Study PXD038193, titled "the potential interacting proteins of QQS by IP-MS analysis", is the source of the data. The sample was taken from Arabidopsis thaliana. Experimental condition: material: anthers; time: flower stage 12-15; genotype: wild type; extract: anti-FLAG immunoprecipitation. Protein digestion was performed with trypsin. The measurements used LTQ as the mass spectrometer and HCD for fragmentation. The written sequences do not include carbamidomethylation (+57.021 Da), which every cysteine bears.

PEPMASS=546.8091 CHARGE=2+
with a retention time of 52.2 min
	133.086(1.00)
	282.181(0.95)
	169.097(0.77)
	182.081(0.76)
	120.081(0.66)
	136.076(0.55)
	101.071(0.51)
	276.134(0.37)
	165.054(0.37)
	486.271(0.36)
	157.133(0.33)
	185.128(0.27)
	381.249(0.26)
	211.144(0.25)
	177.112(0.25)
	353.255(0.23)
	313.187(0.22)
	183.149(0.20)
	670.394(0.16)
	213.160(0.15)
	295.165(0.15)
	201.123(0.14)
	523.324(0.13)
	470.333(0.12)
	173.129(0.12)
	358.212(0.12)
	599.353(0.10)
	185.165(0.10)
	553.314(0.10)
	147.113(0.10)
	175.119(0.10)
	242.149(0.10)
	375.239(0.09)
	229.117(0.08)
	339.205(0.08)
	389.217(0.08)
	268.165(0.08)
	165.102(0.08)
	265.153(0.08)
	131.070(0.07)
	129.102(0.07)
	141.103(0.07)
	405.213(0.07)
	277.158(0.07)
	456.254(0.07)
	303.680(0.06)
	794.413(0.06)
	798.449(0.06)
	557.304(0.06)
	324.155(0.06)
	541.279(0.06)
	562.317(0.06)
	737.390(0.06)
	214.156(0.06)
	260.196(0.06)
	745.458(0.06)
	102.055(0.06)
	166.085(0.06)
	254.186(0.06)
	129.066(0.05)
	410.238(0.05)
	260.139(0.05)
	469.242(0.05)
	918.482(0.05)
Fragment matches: 182.081 y1+, 120.081 Imm-F, 136.076 Imm-Y, 101.071 Imm-Q, 486.271 internal QPIF, 157.133 a2+, 185.128 b2+, 313.187 b3+, 670.394 b6+, 295.165 y2+, 523.324 b5+, 358.212 internal PIF, 599.353 internal PIFQI, 339.205 internal LQP, 389.217 internal IFQ, 405.213 y3-H2O+, 798.449 b7+, 410.238 b4+
Best hit: ALQPIFQIY
Estimated probability: 99%
Modified residues: none | Molecular formula: C54H81N11O13 | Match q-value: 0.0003 | Source protein: Putative 4-hydroxy-4-methyl-2-oxoglutarate aldolase 2 (At5g16450, Q9FFE0) | Position in protein: 24-32 | Precursor neutral mass: 1091.604 Da | Peptide ends: one end was not made by the enzyme | Stretches of unproven order: A1-L2